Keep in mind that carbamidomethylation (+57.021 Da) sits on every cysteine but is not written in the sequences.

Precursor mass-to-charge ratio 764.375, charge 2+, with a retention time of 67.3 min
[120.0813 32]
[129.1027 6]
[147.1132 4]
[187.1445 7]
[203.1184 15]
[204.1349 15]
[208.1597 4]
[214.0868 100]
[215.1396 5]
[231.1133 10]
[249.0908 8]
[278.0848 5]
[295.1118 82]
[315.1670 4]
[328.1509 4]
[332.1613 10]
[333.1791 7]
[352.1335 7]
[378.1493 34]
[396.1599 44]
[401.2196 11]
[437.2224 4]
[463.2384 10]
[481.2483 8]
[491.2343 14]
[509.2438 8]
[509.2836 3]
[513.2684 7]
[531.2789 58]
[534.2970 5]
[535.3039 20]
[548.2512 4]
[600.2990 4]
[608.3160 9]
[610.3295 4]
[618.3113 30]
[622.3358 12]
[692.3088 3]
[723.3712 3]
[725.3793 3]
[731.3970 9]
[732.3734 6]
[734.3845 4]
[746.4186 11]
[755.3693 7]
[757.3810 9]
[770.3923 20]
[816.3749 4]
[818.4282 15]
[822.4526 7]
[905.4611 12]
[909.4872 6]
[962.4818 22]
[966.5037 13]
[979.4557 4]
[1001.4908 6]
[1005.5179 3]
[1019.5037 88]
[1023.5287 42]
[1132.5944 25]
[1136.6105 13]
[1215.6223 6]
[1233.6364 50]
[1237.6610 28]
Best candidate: FM[Oxidation]TLGGSSLSPTEGK
Assignment confidence: firm, 99%
Competing matches: nothing close
PTMs: oxidation on M2; Explained intensity: 64%; Backbone bonds with an ion: 12 of 14; Precursor neutral mass: 1526.735 Da
Annotated peaks: 147.1132 y1; 204.1349 y2; 333.1791 y3; 531.2789 y5; 618.3113 y6; 731.3970 y7; 818.4282 y8; 905.4611 y9; 962.4818 y10; 1019.5037 y11; 1132.5944 y12; 1233.6364 y13; 295.1118 b2; 396.1599 b3; 509.2438 b4; 129.1027 y1-H2O; 315.1670 y3-H2O; 513.2684 y5-H2O; 600.2990 y6-H2O; 1001.4908 y11-H2O; 1215.6223 y13-H2O; 608.3160 y13-H2O^2; 231.1133 b2-CH4SO; 332.1613 b3-CH4SO; 378.1493 b3-H2O; 491.2343 b4-H2O; 548.2512 b5-H2O; 692.3088 b7-H2O; 979.4557 b10-H2O; 481.2483 a4; 732.3734 precursor-CH4SO^2; 755.3693 precursor-H2O^2; 187.1445 int. TL-CO; 215.1396 int. TL; 249.0908 int. M[Oxidation]T; 328.1509 int. PTE; 120.0813 immonium F

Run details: Sampled organism(s): Homo sapiens. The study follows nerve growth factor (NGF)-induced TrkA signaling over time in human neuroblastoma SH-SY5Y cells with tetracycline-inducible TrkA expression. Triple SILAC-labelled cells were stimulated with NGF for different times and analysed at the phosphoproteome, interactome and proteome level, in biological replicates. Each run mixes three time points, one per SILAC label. Sample details: strain: SH-SY5Y; material: cells; genotype: tetracycline-inducible TrkA expression, induced; treatment: NGF, unstimulated control (SILAC mix); method: Q Exactive, triple SILAC labelling; extract: TrkA interactome pull-down; silac time points: 0, 5, 10 min. How were the ions fragmented? By HCD.